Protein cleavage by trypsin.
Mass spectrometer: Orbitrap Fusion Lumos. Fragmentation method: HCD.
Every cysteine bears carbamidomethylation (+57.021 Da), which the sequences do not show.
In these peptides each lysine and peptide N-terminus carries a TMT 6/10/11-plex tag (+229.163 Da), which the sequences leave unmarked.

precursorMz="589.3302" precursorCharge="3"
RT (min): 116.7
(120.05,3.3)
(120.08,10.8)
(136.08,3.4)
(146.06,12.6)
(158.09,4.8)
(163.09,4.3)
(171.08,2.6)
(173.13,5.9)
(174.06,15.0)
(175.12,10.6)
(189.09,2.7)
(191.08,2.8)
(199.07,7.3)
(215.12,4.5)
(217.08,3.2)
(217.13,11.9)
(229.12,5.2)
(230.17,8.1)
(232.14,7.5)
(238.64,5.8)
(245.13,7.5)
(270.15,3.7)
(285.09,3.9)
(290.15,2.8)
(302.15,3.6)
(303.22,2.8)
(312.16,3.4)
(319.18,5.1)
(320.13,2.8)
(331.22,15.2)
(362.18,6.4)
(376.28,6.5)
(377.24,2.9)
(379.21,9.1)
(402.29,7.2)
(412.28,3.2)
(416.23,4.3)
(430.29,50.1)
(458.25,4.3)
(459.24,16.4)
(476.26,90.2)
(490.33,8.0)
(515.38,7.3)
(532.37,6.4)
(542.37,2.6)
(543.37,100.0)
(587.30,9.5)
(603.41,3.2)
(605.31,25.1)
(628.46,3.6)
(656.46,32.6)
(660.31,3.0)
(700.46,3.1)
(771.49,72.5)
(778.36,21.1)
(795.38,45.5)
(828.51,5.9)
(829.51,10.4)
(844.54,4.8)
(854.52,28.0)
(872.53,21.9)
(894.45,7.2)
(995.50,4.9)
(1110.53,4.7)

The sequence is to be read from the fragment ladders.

Precursor record: m/z 589.3302 | charge 3+ | neutral mass 1764.969 Da.

Starting from water plus a proton (19.018), the y series reads from the C-terminus:
y1 175.12: +156.10 = R
y2 232.14: +57.02 = G
y3 379.21: +147.07 = F
y4 476.26: +97.05 = P
y5 605.31: +129.05 = E
y6 795.38: +190.07 = W(+3.99)
y7 894.45: +99.07 = V
y8 995.50: +101.05 = T
y9 1110.53: +115.03 = D
Remainder from the last y ion to MH+: 655.45 = a gap that this step does not resolve

b-ion series, N-terminus onward, starting at 1.007 (a proton):
b1 331.22: +330.21 = T with the terminal +229.16
b2 430.29: +99.07 = V
b3 543.37: +113.08 = L/I
b4 656.46: +113.09 = L/I
b5 771.49: +115.03 = D
b6 872.53: +101.04 = T

Peptide match TVLIDTVW[+3.9949]EPFGR; calc. mass 1764.961 Da. Caveat: nothing in these steps tells L from I.

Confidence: high
Identified fragments: y1 = 175.12, y2 = 232.14, y3 = 379.21, y4 = 476.26, y4^2 = 238.64, y5 = 605.31, y6 = 795.38, y7 = 894.45, y8 = 995.50, y9 = 1110.53, b1 = 331.22, b2 = 430.29, b3 = 543.37, b4 = 656.46, b5 = 771.49, b6 = 872.53, y1-NH3 = 158.09, y2-NH3 = 215.12, y3-NH3 = 362.18, y4-H2O = 458.25, y4-NH3 = 459.24, y5-H2O = 587.30, y6-NH3 = 778.36, b2-H2O = 412.28, b6-H2O = 854.52, a1 = 303.22, a2 = 402.29, a3 = 515.38, a4 = 628.46, a6 = 844.54, int(DT-CO) = 189.09, int(DT-H2O) = 199.07, int(DT) = 217.08, int(PF-CO) = 217.13, int(ID) = 229.12, int(PF) = 245.13, int(VW[+3.9949]) = 290.15, int(PFG) = 302.15, int(W[+3.9949]E) = 320.13, Imm-F = 120.08, whole tag = 230.17